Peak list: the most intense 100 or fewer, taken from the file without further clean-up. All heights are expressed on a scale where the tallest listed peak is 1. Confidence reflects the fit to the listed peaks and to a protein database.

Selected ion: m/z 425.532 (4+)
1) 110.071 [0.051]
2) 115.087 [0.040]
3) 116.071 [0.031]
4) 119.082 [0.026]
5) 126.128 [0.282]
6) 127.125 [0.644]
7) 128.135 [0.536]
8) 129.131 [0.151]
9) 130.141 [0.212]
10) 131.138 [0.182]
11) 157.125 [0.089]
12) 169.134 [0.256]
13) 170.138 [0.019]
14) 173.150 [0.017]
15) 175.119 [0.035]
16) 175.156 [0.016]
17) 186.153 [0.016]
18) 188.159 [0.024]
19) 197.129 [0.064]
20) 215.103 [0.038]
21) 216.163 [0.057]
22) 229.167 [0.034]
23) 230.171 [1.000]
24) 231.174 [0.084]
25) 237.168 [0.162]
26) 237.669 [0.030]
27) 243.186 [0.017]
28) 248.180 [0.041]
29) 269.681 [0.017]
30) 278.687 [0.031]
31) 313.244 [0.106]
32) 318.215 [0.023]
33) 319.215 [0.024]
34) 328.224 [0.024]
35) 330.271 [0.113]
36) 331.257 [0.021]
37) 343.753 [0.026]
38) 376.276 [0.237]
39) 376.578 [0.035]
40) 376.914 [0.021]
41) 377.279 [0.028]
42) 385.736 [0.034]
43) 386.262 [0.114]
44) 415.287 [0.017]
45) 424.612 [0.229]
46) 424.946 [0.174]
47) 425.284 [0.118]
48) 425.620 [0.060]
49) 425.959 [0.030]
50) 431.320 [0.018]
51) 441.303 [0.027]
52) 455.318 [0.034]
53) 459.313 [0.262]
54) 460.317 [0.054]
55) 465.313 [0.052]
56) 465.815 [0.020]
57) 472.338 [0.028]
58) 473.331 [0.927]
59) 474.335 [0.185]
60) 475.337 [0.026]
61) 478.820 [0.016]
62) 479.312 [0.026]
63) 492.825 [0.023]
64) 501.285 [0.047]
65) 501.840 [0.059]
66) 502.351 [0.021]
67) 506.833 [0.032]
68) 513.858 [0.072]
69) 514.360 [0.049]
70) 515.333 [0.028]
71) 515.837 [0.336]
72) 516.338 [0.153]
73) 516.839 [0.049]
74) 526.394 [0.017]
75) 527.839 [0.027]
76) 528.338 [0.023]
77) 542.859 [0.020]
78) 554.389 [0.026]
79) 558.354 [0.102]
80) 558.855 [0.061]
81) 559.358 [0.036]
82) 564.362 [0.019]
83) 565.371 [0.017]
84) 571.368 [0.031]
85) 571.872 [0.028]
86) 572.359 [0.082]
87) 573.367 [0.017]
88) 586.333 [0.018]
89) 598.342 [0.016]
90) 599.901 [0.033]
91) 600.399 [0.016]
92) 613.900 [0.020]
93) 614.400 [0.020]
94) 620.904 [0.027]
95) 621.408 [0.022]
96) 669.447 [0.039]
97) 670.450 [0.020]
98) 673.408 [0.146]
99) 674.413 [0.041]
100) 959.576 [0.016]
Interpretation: TK[TMT6plex]VDK[TMT6plex]PVPK[TMT6plex]
Confidence in the match: 0.99
Modified residues: a TMT 6/10/11-plex tag on K2, a TMT 6/10/11-plex tag on K5 and a TMT 6/10/11-plex tag on K9
Chemical formula: C70[13C]12H142N15[15N]3O19
Calculated mass: 1698.1012 Da
Matched intensity: 74%
Backbone bonds with an ion: 7 of 8
Residues whose order the peaks leave open: T1-K2
Assignments: reporter 126.128, reporter 127.125, reporter 128.135, reporter 129.131, reporter 130.141, reporter 131.138, internal-PV-CO 169.134, internal-PV-CO iso1 170.138, internal-PV 197.129, internal-VD 215.103, whole tag 230.171, whole tag iso1 231.174, y2++ 237.168, y2++ iso1 237.669, y1+ 376.276, b6+++ 376.578, b6+++ iso1 376.914, y1+ iso1 377.279, a2+ 431.320, b2-H2O+ 441.303, y2-H2O+ 455.318, b2+ 459.313, b2+ iso1 460.317, y2+ 473.331, y2+ iso1 474.335, y2+ iso2 475.337, b5-H2O++ 506.833, y5++ 513.858, y5++ iso1 514.360, b5++ 515.837, b5++ iso1 516.338, b5++ iso2 516.839, y3-H2O+ 554.389, b6++ 564.362, y6++ 571.368, y6++ iso1 571.872, internal-K[TMT6plex]VD 572.359, internal-K[TMT6plex]VD iso1 573.367, b7++ 613.900, b7++ iso1 614.400, y7++ 620.904, y7++ iso1 621.408, y4+ 669.447, y4+ iso1 670.450, b4+ 673.408, b4+ iso1 674.413

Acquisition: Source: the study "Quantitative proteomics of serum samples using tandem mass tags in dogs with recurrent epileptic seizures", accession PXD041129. Derived from Canis lupus. Experimental condition: material: serum. The enzyme used for digestion was trypsin. For these measurements the instrument was Q Exactive.